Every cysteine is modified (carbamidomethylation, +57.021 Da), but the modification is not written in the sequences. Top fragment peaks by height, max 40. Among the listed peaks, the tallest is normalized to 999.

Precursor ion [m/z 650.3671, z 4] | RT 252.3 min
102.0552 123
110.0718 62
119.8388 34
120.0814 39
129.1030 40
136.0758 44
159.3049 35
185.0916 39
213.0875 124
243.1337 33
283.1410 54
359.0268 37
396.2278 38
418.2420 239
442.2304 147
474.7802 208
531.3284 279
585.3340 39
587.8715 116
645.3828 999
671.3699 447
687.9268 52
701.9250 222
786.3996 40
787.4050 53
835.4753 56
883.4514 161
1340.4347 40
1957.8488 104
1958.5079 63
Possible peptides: {"RVLDTIHLLLDLLEAPDPANLEK": "90%"}
Mods: none
Chemical formula: C117H196N30O36
Calculated mass: 2597.4429 Da
Mass error: -1.4 ppm
Bonds covered: 10 of 22
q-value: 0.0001
Order taken from the database: R1-T5, I6-H7, L13-A15, P18-K23
Fragment ions: 102.0552 is immonium E; 110.0718 is immonium H; 129.1030 is y1-H2O; 185.0916 is int(PD-CO); 213.0875 is int(PD); 243.1337 is int(LE); 283.1410 is int(PAN); 418.2420 is b7++; 442.2304 is y8++; 474.7802 is b8++; 531.3284 is b9++; 585.3340 is b5; 587.8715 is b10++; 645.3828 is b11++; 671.3699 is y6; 701.9250 is b12++; 786.3996 is y7; 835.4753 is b7; 883.4514 is y8

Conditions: Digestion of the proteins employed trypsin. Source instrument: Q Exactive.